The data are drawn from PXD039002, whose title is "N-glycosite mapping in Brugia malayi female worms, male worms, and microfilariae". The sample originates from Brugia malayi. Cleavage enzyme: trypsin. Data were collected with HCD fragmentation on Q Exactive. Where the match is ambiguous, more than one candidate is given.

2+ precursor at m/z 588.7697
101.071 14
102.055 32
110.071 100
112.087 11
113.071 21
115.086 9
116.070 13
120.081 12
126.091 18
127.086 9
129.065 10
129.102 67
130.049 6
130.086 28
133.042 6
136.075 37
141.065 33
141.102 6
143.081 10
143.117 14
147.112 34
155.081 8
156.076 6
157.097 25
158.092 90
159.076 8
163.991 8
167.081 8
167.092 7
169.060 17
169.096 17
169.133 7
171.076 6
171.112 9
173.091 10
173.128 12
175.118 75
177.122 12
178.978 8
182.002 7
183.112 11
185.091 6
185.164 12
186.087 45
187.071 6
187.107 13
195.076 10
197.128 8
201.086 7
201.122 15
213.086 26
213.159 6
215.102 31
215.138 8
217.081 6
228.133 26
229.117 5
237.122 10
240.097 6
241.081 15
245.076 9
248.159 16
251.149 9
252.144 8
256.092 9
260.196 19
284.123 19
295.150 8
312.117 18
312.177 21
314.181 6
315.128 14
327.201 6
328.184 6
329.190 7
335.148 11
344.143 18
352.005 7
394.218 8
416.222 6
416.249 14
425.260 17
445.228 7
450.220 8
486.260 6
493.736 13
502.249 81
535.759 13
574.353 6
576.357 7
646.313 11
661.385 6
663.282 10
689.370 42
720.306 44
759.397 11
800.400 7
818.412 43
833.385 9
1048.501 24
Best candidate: VDEIGAQEC[Carbamidomethyl]R
Assignment confidence: very high
Molecular formula: C46H77N15O19S | Calculated mass: 1175.5241 Da | Error: +0.6 ppm | Intensity explained: 21% | Source protein: non-specific serine/threonine protein kinase (bma-unc-22, A0A0K0JSP5) | Protein positions: 378-387 | Taxon: Brugia malayi | Precursor neutral mass: 1175.525 Da | Residues the ladder does not order: V1-D2, A6-E8
Ions assigned: 101.071 = immonium Q; 102.055 = immonium E; 112.087 = immonium R-NH3; 133.042 = immonium C(cam); 158.092 = y1-NH3; 175.118 = y1; 187.107 = a2; 215.102 = b2; 335.148 = y2; 344.143 = b3; 663.282 = y5; 720.306 = y6; 833.385 = y7